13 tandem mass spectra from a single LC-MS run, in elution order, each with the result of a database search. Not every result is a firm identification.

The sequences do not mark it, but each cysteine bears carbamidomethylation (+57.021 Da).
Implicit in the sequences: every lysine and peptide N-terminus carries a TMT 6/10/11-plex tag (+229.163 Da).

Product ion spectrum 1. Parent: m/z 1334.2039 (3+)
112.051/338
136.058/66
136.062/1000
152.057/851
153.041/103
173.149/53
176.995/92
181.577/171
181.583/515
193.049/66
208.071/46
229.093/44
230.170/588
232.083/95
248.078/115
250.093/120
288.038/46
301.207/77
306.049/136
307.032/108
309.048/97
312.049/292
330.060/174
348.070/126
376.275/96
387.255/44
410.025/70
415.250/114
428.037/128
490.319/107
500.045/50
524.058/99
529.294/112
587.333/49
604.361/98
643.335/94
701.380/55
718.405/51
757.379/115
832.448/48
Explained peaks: 376.275 is y1, 490.319 is y2, 604.361 is y3, 718.405 is y4, 587.333 is y3-NH3, 701.380 is y4-NH3, 230.170 is whole tag
Top hit: Y(+79.97)NHS(+79.97)S(+79.97)NRNDIHNLYYM(+15.99)EENVS(+79.97)HNNNK - 10%; else Y(+79.97)NHS(+79.97)SNRNDIHNLY(+79.97)YM(+15.99)EENVS(+79.97)HNNNK - 10%; else Y(+79.97)NHS(+79.97)SNRNDIHNLYY(+79.97)M(+15.99)EENVS(+79.97)HNNNK - 5%; else Y(+79.97)NHSS(+79.97)NRNDIHNLY(+79.97)YM(+15.99)EENVS(+79.97)HNNNK - 5%
The peaks do not settle the modification site.

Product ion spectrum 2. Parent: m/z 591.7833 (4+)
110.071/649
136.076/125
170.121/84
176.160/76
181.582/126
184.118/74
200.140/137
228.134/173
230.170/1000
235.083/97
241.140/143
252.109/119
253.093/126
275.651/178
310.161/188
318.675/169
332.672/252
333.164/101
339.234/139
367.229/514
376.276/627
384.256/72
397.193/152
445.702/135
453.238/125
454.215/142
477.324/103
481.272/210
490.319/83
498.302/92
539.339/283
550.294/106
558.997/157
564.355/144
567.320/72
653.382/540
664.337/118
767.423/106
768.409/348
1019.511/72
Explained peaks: 376.276 is y1, 539.339 is y2, 653.382 is y3, 768.409 is y4, 453.238 is y5(2+), 1019.511 is y6, 367.229 is b1, 184.118 is b1(2+), 481.272 is b2, 241.140 is b2(2+), 550.294 is b3-H3PO4, 275.651 is b3-H3PO4(2+), 664.337 is b4-H3PO4, 332.672 is b4-H3PO4(2+), 397.193 is b5-H3PO4(2+), 454.215 is b6-H3PO4(2+), 339.234 is a1, 200.140 is int. NL-CO, 228.134 is int. NL, 252.109 is int. NH, 253.093 is int. HN(+0.98), 110.071 is immonium H, 136.076 is immonium Y, 230.170 is whole tag
Top hit: HNS(+79.97)NENLNINHN(+0.98)NYK - 85%
Theoretical neutral mass: 2363.1061 Da | Protein: Zinc finger protein, putative (PF3D7_1008100, Q8IJW2)

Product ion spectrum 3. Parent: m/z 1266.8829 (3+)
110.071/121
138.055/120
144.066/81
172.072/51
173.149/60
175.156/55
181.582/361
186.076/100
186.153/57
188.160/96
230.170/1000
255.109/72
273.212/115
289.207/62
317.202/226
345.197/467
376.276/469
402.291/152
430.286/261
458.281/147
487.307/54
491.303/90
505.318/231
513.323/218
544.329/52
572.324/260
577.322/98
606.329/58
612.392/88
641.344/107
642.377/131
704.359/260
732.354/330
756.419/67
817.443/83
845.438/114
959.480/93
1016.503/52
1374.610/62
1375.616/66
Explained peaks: 376.276 is y1, 505.318 is y2, 642.377 is y3, 756.419 is y4, 345.197 is b1, 458.281 is b2, 572.324 is b3, 732.354 is b4, 845.438 is b5, 959.480 is b6, 1016.503 is b7, 1374.610 is b10, 487.307 is y2-H2O, 317.202 is a1, 430.286 is a2, 544.329 is a3, 704.359 is a4, 817.443 is a5, 172.072 is int. NG, 110.071 is immonium H, 230.170 is whole tag, 1375.616 is b10+i
Top hit: DINCINGNEDIGLNAS(+79.97)CEQNEENENHEK picked at isotope +1 - 45%; else DINCINGNEDIGLN(+0.98)AS(+79.97)CEQNEENENHEK - 15%; else DINCINGNEDIGLNAS(+79.97)CEQN(+0.98)EENENHEK - 10%; else DINCINGNEDIGLNAS(+79.97)CEQNEEN(+0.98)ENHEK - 10%
A deamidated peptide is hard to tell from a heavier isotope of the unmodified one.

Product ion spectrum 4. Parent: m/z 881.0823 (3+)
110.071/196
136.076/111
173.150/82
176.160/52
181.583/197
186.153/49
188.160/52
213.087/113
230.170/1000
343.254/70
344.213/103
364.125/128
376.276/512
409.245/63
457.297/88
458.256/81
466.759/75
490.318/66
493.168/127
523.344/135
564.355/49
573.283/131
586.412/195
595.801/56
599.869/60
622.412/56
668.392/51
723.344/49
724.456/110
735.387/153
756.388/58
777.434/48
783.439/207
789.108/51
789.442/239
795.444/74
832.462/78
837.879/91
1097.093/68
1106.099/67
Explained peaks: 376.276 is y1, 586.412 is y3, 344.213 is b1, 458.256 is b2, 573.283 is b3, 668.392 is int. FYK, 136.076 is immonium Y, 230.170 is whole tag
Top hit: NNDS(+79.97)FYKSNLS(+79.97)S(+79.97)PIK - 15%; else NNDSFY(+79.97)KSNLS(+79.97)S(+79.97)PIK - 10%; else NNDS(+79.97)FY(+79.97)KSNLSS(+79.97)PIK - 5%; else NNDS(+79.97)FYKS(+79.97)NLSS(+79.97)PIK - 5%
The peaks do not settle the modification site.

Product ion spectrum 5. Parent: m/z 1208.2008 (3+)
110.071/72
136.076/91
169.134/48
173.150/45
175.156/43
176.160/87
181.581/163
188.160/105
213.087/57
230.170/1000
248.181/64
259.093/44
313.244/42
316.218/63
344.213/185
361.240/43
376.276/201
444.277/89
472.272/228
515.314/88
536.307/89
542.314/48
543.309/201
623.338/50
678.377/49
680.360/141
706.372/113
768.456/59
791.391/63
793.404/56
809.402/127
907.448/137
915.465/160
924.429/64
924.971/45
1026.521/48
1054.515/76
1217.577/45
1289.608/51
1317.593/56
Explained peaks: 376.276 is y1, 536.307 is y2, 623.338 is y3, 680.360 is y4, 809.402 is y5, 924.429 is y6, 344.213 is b1, 472.272 is b2, 543.309 is b3, 706.372 is b4, 793.404 is b5, 907.448 is b6, 1054.515 is b7, 1217.577 is b8, 791.391 is y5-H2O, 915.465 is b12-H3PO4(2+), 316.218 is a1, 444.277 is a2, 515.314 is a3, 678.377 is a4, 1026.521 is a7, 136.076 is immonium Y, 230.170 is whole tag
Top hit: NQAYSNFYAKS(+79.97)DLPS(+79.97)S(+79.97)NIDEGSCK - 95%
Theoretical neutral mass: 3621.5746 Da | Protein: Uncharacterized protein (PF3D7_0308300, O77324)

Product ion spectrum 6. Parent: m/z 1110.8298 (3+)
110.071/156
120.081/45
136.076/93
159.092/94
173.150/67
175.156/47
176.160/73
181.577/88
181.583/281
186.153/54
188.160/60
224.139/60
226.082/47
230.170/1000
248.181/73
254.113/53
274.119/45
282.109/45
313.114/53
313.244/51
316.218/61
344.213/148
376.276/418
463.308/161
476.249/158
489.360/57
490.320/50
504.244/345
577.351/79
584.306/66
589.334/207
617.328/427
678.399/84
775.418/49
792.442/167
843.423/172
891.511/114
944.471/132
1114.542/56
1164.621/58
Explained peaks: 376.276 is y1, 463.308 is y2, 577.351 is y3, 678.399 is y4, 792.442 is y5, 891.511 is y6, 1164.621 is y8, 344.213 is b1, 504.244 is b2, 617.328 is b3, 843.423 is b5, 944.471 is b6, 775.418 is y5-NH3, 1114.542 is b8-H3PO4, 316.218 is a1, 476.249 is a2, 589.334 is a3, 274.119 is int. SW, 159.092 is immonium W, 230.170 is whole tag
Top hit: NCLPETTS(+79.97)VNES(+79.97)TEDVSWVNTNSK picked at isotope +1 - 25%; else NCLPETT(+79.97)SVNES(+79.97)TEDVSWVNTNSK picked at isotope +1 - 25%; else NCLPETTS(+79.97)VNEST(+79.97)EDVSWVNTNSK picked at isotope +1 - 15%; else NCLPETT(+79.97)SVNEST(+79.97)EDVSWVNTNSK picked at isotope +1 - 15%
The peaks do not settle the modification site.
Protein: ADP-ribosylation factor GTPase-activating protein, putative (PF3D7_0526200.1, C0H4G3)

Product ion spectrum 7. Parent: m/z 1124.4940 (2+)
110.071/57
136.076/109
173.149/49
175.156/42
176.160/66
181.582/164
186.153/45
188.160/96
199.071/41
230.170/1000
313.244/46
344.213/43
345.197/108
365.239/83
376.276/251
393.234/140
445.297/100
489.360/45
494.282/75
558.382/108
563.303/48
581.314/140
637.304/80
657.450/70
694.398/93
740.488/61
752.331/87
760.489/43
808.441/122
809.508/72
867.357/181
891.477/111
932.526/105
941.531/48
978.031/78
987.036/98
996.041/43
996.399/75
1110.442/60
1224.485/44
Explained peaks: 376.276 is y1, 393.234 is b1, 494.282 is b2, 581.314 is b3, 694.398 is b4, 808.441 is b5, 445.297 is y2-H3PO4, 558.382 is y3-H3PO4, 657.450 is y4-H3PO4, 563.303 is b3-H2O, 891.477 is b6-H3PO4, 365.239 is a1, 136.076 is immonium Y, 230.170 is whole tag
Top hit: YTSLNT(+79.97)Y(+79.97)CTVIS(+79.97)K - 40%; else YTSLNT(+79.97)YCT(+79.97)VIS(+79.97)K - 35%; else YTSLNTY(+79.97)CT(+79.97)VIS(+79.97)K - 20%
The peaks do not settle the modification site.
Protein: Uncharacterized protein (PF3D7_1021700, Q8IJI6)

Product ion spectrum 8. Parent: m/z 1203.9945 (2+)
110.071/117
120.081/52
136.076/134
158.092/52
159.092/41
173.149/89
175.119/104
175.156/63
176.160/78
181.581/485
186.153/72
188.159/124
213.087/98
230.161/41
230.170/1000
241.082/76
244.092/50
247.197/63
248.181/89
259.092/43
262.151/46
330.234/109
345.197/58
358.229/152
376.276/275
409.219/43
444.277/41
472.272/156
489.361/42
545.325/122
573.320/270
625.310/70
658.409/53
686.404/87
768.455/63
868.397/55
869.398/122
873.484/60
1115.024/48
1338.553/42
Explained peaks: 175.119 is y1, 262.151 is y2, 409.219 is y3, 358.229 is b1, 472.272 is b2, 573.320 is b3, 686.404 is b4, 158.092 is y1-NH3, 625.310 is y5-H3PO4, 868.397 is y7-H3PO4, 330.234 is a1, 444.277 is a2, 545.325 is a3, 658.409 is a4, 120.081 is immonium F, 159.092 is immonium W, 230.170 is whole tag, 869.398 is y7-H3PO4+i
Top hit: QNTIWNNS(+79.97)GDNEFS(+79.97)FSR picked at isotope +2 - 95%
Theoretical neutral mass: 2403.9725 Da | Protein: Helicase ATP-binding domain-containing protein (PF3D7_1302500, Q8IET9)

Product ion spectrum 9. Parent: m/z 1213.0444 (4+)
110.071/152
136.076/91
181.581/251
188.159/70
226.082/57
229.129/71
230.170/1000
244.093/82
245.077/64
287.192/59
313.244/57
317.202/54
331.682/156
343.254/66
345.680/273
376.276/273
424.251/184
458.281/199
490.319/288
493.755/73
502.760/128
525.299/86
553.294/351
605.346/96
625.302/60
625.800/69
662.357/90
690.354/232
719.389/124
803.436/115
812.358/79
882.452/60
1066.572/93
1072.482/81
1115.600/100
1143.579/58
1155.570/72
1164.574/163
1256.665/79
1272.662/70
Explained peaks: 376.276 is y1, 490.319 is y2, 605.346 is y3, 719.389 is y4, 882.452 is y5, 287.192 is b1, 424.251 is b2, 553.294 is b3, 690.354 is b4, 345.680 is b4(2+), 803.436 is b5, 502.760 is b7(2+), 625.302 is b9(2+), 493.755 is b7-H2O(2+), 525.299 is a3, 662.357 is a4, 226.082 is int. NE-H2O, 244.093 is int. NE, 245.077 is int. ED, 110.071 is immonium H, 136.076 is immonium Y, 230.170 is whole tag, 625.800 is b9(2+)+i
Top hit: GHEHLSNMNEEDEIENEIKDDNFELS(+79.97)DENYNDNK picked at isotope +2 - 70%; else GHEHLS(+79.97)NMNEEDEIENEIKDDNFELSDENYNDNK picked at isotope +2 - 10%
The peaks do not settle the modification site.

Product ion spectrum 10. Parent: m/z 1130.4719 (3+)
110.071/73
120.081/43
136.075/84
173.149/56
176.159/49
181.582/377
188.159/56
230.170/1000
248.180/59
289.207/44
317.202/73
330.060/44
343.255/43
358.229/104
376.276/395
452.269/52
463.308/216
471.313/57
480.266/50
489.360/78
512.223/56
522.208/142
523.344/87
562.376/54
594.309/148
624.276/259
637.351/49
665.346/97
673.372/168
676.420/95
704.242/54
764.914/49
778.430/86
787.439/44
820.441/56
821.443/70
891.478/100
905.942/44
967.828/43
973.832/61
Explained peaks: 376.276 is y1, 463.308 is y2, 562.376 is y3, 676.420 is y4, 358.229 is b1, 471.313 is b2, 673.372 is b4, 820.441 is b5, 891.478 is b6, 120.081 is immonium F, 136.075 is immonium Y, 230.170 is whole tag
Top hit: QLSDFAY(+79.97)S(+79.97)NNNSTDDEES(+79.97)NINVSK - 20%; else QLSDFAY(+79.97)S(+79.97)NNNS(+79.97)TDDEESNINVSK - 15%; else QLSDFAY(+79.97)SNNNS(+79.97)TDDEES(+79.97)NINVSK - 10%; else QLSDFAYS(+79.97)NNNS(+79.97)TDDEES(+79.97)NINVSK - 10%
The peaks do not settle the modification site.

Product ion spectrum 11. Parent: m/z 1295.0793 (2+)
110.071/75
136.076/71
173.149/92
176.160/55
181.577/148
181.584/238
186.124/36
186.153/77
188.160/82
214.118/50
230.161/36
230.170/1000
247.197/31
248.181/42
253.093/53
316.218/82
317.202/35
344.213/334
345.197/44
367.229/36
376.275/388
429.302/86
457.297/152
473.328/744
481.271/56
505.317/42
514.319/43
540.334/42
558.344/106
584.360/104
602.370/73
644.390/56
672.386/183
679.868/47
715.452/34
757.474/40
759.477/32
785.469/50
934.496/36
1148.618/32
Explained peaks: 376.275 is y1, 473.328 is y2, 602.370 is y3, 715.452 is y4, 344.213 is b1, 457.297 is b2, 558.344 is b3, 672.386 is b4, 785.469 is b5, 584.360 is y3-H2O, 540.334 is b3-H2O, 316.218 is a1, 429.302 is a2, 644.390 is a4, 757.474 is a5, 230.170 is whole tag
Top hit: NLTNLS(+79.97)SCNS(+79.97)NS(+79.97)LIEPK - 30%; else NLTNLS(+79.97)S(+79.97)CNSNS(+79.97)LIEPK - 30%; else NLTNLS(+79.97)S(+79.97)CNS(+79.97)NSLIEPK - 20%; else NLTNLSS(+79.97)CNS(+79.97)NS(+79.97)LIEPK - 15%
The peaks do not settle the modification site.
Protein: Myosin F, putative (PF3D7_1329100, Q8IE50)

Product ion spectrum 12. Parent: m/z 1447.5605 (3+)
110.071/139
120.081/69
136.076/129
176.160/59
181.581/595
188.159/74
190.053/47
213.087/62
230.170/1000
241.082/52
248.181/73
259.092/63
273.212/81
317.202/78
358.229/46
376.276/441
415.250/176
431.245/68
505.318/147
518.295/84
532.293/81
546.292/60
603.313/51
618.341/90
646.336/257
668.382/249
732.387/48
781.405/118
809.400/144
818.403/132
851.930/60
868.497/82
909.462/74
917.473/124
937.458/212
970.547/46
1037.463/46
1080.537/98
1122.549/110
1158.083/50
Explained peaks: 376.276 is y1, 505.318 is y2, 668.382 is y3, 868.497 is y5, 317.202 is b1, 431.245 is b2, 532.293 is b3, 646.336 is b4, 809.400 is b5, 937.458 is b6, 618.341 is a4, 781.405 is a5, 909.462 is a6, 110.071 is immonium H, 120.081 is immonium F, 136.076 is immonium Y, 230.170 is whole tag
Top hit: SNTNYQHS(+79.97)NNS(+79.97)NYS(+79.97)DESLNMFSNS(+79.97)STSIYEK - 10%; else SNTNYQHS(+79.97)NNS(+79.97)NYS(+79.97)DESLNMFSNSS(+79.97)TSIYEK - 5%; else SNTNYQHS(+79.97)NNS(+79.97)NYS(+79.97)DESLNMFS(+79.97)NSSTSIYEK - 5%; else SNTNYQHS(+79.97)NNS(+79.97)NYS(+79.97)DESLNMFSNSST(+79.97)SIYEK - 5%
The peaks do not settle the modification site.

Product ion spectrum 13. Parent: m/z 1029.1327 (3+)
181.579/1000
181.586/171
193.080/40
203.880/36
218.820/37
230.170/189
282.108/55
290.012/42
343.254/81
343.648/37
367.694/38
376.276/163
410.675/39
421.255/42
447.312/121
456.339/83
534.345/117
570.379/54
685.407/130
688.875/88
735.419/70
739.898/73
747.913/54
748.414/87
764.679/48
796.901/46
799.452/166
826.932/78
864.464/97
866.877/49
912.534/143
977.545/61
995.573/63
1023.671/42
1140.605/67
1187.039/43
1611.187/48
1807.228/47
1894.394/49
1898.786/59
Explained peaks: 376.276 is y1, 447.312 is y2, 534.345 is y3, 735.419 is y5, 864.464 is y6, 977.545 is y7, 1140.605 is y8, 343.254 is b1, 456.339 is b2, 570.379 is b3, 685.407 is b4, 799.452 is b5, 912.534 is b6, 995.573 is b7-H3PO4, 230.170 is whole tag
Top hit: ILNDNLT(+79.97)T(+79.97)DLS(+79.97)FEYLESNSAK - 90%
Theoretical neutral mass: 3084.3789 Da | Protein: Uncharacterized protein (PF3D7_1221300, Q8I5K0)

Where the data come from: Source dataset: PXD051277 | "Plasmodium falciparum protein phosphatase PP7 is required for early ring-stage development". The material is from Plasmodium falciparum 3D7. Digest: trypsin. Instrument: Orbitrap Eclipse, HCD.